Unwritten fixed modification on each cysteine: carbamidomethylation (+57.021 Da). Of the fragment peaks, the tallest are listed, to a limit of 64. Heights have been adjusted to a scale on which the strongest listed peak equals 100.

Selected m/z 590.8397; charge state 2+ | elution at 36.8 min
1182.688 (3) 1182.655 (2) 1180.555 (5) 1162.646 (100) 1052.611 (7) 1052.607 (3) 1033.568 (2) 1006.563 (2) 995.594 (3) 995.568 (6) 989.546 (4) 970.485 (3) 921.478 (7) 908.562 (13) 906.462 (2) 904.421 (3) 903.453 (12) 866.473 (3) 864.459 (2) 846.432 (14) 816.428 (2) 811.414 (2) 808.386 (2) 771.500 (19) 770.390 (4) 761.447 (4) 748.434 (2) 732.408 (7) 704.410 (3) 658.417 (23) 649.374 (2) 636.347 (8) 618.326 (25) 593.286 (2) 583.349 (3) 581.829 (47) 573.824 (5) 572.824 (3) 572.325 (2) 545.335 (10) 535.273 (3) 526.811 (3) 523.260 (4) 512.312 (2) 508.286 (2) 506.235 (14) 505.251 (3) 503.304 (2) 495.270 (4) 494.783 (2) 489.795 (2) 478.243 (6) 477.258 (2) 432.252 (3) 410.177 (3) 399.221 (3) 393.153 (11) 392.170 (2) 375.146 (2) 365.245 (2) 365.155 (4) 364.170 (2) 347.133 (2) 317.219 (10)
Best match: QGSHLLIDGLK
Match confidence: very strong
Alternatives: none
Mods: none | Molecular formula: C52H89N15O16 | Monoisotopic mass: 1179.6612 Da | Share of listed intensity explained: 44% | Neutral mass: 1179.665 Da
Marked peaks:
* 317.219 = y3 +GLK
* 432.252 = y4 +D
* 545.335 = y5 +I
* 658.417 = y6 +L
* 771.500 = y7 +L
* 908.562 = y8 +H
* 995.594 = y9 +S
* 1052.611 = y10 +G
* 526.811 = y10^2
* 410.177 = b4
* 523.260 = b5 +L
* 636.347 = b6 +L
* 864.459 = b8 +ID
* 921.478 = b9 +G
* 392.170 = b4-H2O
* 393.153 = b4-NH3
* 505.251 = b5-H2O
* 506.235 = b5-NH3
* 732.408 = b7-NH3
* 495.270 = a5
* 581.829 = precursor-H2O^2

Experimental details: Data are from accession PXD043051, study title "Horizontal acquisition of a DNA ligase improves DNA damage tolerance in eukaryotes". Sample from Adineta vaga. The sample: material: whole animal soluble protein extract. Proteins were proteolysed with trypsin. Instrument = timsTOF Pro.